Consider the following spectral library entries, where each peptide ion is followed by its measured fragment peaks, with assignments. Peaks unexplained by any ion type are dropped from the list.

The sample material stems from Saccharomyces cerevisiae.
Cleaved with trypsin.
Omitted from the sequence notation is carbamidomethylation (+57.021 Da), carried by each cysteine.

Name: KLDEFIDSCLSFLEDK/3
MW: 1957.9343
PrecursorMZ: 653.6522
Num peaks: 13
262.14 34 y2
373.17 26 y3-H2O
391.18 18 y3
504.27 34 y4
633.32 48 b5
651.34 28 y5
738.37 100 y6
746.41 39 b6
851.45 53 y7
861.43 40 b7
930.46 20 b8-H2O
948.46 13 b8
1011.48 12 y8
Confidence: 0.99

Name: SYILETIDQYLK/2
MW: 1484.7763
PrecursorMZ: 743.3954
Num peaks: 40
129.10 4 y1-H2O
130.09 4 y1-NH3
136.08 10 Imm-Y
147.11 8 y1
187.14 3 internal TI-CO
199.18 14 internal IL-CO
215.14 5 internal TI
223.11 100 a2
227.17 8 internal IL
229.12 3 internal ID
243.13 7 internal LE
244.09 5 internal DQ
249.16 4 internal YI-CO
251.10 84 b2
260.20 7 y2
277.15 4 internal YI
292.13 3 internal QY
326.17 4 internal LET-H2O
330.17 3 internal TID
344.18 5 internal LET
346.18 3 b3-H2O
357.18 5 internal IDQ
364.19 35 b3
407.16 7 internal DQY
423.26 14 y3
458.23 4 internal TIDQ
477.27 4 b4
520.24 5 internal IDQY
533.31 3 y4-H2O
534.29 9 y4-NH3
551.32 15 y4
666.34 23 y5
689.34 3 b6-H2O
779.43 14 y6
880.47 40 y7
991.51 13 y8-H2O
1009.52 53 y8
1104.59 4 y9-H2O
1122.60 61 y9
1235.68 16 y10
Confidence: 0.99

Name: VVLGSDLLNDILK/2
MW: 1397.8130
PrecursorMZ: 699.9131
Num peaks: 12
129.10 28 y1-H2O
130.09 25 y1-NH3
147.11 42 y1
171.11 16 internal LG
171.15 100 a2
199.14 57 b2
260.20 22 y2
602.35 31 y5
715.44 13 y6
1030.58 17 y9
1087.60 77 y10
1200.68 44 y11
Confidence: 0.99